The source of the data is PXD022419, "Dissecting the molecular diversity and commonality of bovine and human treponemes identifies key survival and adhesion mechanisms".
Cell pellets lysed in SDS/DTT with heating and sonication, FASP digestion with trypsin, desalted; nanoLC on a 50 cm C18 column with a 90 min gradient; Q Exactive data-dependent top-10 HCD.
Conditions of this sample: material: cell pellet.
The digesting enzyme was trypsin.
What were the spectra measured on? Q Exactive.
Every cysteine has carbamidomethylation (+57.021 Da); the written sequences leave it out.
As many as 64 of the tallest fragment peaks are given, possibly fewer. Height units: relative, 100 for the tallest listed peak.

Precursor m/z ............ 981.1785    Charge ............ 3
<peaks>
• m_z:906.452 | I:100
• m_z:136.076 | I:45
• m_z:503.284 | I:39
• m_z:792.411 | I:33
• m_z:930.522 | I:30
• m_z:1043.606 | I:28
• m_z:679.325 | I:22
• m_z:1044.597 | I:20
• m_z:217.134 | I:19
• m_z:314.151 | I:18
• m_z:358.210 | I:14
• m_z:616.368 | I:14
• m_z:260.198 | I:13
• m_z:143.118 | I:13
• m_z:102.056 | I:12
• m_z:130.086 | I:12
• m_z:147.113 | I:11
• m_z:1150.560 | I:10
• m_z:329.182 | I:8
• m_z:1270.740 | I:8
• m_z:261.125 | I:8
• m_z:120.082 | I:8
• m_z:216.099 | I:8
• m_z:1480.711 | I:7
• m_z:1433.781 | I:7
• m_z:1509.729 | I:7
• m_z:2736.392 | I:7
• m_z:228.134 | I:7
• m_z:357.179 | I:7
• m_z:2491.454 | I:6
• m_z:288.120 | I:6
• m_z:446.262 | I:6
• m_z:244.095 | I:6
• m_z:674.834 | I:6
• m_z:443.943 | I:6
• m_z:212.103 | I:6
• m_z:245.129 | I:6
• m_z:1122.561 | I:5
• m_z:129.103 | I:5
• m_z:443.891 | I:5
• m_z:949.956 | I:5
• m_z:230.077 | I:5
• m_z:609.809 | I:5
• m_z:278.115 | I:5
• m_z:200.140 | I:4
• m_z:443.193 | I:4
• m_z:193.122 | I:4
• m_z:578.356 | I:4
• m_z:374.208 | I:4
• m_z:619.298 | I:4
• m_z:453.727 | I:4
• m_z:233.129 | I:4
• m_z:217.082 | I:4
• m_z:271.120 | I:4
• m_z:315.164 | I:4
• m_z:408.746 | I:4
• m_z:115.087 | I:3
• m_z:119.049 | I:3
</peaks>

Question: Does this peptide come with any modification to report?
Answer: No, nothing to report.

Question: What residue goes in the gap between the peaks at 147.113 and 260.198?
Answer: It works out to 113.085, which fits leucine or isoleucine (L/I) (residue mass 113.084).

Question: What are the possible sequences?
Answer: MRVEYINPFSEAAYNILSQVLGGEIK
Match probability: 0.99

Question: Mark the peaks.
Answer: 147.113 y1+ | 260.198 y2+ | 446.262 y4+ | 503.284 y5+ | 616.368 y6+ | 930.522 y9+ | 1043.606 y10+ | 1270.740 y12+ | 1433.781 y13+ | 679.325 b5+ | 792.411 b6+ | 906.452 b7+ | 453.727 b7++ | 1150.560 b9+ | 619.298 b10++ | 949.956 b16++ | 129.103 y1-H2O+ | 130.086 y1-NH3+ | 271.120 b2-NH3+ | 674.834 b11-H2O++ | 200.140 internal IN-CO | 212.103 internal NP | 216.099 internal SQ | 217.082 internal SE | 217.134 internal PF-CO | 228.134 internal IN | 244.095 internal GGE | 245.129 internal PF | 278.115 internal YN | 288.120 internal SEA | 315.164 internal SQV | 329.182 internal LSQ | 357.179 internal LGGE | 102.056 immonium E | 120.082 immonium F | 136.076 immonium Y

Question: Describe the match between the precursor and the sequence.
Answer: The theoretical m/z is 981.1758, which gives an error of +2.8 ppm.

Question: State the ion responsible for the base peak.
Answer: You are looking at b7+ at m/z 906.452, which corresponds to the first 7 residues (MRVEYIN), charge 1+.

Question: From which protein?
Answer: Chemotaxis protein CheX (cheX, A0A0B7GUY3, Treponema phagedenis), residues 1 to 26.